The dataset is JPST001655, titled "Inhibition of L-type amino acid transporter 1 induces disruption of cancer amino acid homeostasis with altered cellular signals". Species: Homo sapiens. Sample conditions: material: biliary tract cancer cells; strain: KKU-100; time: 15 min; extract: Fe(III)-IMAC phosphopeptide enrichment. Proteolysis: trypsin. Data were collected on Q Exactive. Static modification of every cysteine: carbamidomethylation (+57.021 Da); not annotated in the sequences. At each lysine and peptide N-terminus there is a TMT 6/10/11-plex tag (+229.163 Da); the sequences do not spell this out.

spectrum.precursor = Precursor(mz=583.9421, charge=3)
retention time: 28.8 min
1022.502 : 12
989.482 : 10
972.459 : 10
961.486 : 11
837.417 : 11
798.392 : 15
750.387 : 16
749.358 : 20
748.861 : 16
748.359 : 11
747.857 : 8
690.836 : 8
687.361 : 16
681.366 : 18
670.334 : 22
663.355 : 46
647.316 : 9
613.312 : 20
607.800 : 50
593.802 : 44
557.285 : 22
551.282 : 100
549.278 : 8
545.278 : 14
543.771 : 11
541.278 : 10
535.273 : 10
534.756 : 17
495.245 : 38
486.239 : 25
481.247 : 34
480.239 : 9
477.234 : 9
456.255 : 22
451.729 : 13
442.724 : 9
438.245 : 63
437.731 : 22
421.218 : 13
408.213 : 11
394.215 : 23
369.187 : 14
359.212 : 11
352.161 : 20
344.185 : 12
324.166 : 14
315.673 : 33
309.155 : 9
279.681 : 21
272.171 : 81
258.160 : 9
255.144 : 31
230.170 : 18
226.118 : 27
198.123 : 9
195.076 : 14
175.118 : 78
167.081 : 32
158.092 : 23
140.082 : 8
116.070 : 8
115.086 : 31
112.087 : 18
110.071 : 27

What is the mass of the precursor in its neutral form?
It is 1748.804 Da, since (m/z − 1.00728) × 3 gives that value.

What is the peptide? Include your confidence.
ERDGQSSPQPS[+79.9663]PR (prob. 99%)

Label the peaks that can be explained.
immonium R-17 112.087; y1-17 158.092; y1 175.118; internal-PQ-28 198.123; internal-PQ 226.118; whole tag 230.170; y2-17 255.144; b2^2 258.160; y2 272.171; b3^2 315.673; b4^2 344.185; b1 359.212; b5^2 408.213; y4-98 438.245; b6-18^2 442.724; b6^2 451.729; b7-18^2 486.239; b7^2 495.245; b8^2 543.771; parent-98^3 551.282; b9^2 607.800; b3-17 613.312; b10-18^2 647.316; y6-98 663.355; b4-17 670.334; b4 687.361; b11-98^2 690.836; y7-98 750.387; b5-17 798.392; y8-98 837.417; a7 961.486; b7-17 972.459; b7 989.482; y10-98 1022.502

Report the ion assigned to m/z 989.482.
Peak m/z 989.482 -> b7: the first 7 residues (ERDGQSS), charge 1+.

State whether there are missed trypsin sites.
1: after R2.